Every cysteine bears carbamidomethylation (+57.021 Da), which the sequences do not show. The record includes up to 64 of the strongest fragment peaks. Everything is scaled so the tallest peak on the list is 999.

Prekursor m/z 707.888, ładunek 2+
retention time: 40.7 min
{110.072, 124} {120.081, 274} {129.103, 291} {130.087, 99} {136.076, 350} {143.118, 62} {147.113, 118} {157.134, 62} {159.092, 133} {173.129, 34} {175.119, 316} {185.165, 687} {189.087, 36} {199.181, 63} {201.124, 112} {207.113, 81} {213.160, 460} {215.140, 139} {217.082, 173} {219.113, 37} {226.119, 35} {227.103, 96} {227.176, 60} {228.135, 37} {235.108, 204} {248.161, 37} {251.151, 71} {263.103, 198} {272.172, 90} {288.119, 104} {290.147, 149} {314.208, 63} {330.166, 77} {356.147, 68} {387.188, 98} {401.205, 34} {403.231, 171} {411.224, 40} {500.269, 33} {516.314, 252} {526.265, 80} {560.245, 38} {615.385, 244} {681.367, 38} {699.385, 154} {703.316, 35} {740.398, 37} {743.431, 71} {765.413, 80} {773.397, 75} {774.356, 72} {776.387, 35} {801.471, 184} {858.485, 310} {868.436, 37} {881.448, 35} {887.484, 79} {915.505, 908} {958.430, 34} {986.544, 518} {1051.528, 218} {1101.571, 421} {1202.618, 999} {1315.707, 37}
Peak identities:
mz,ion
159.092,imm. W
175.119,y1
185.165,a2
189.087,internal-TD-CO
199.181,internal-LI-CO
213.160,b2
215.140,internal-LT
217.082,internal-TD
227.176,internal-LI
288.119,internal-TDA
290.147,y2
314.208,b3
330.166,internal-LTD
401.205,internal-LTDA
403.231,y3
411.224,b4-H2O
500.269,b5
516.314,y4
615.385,y5
801.471,y6
858.485,y7
881.448,b9-H2O
915.505,y8
986.544,y9
1101.571,y10
1202.618,y11
1315.707,y12
Putative peptide: VLTDAGGWVLIDR (secure)
Mods: none
Calculated monoisotopic mass: 1413.7616 Da
Bonds covered: 12 of 12
Protein: BTB/POZ domain-containing adapter for CUL3-mediated RhoA degradation protein 1 (KCTD13, Q8WZ19)
Protein positions: 76-88

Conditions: Sample species: Homo sapiens. The spectra were recorded with HCD fragmentation.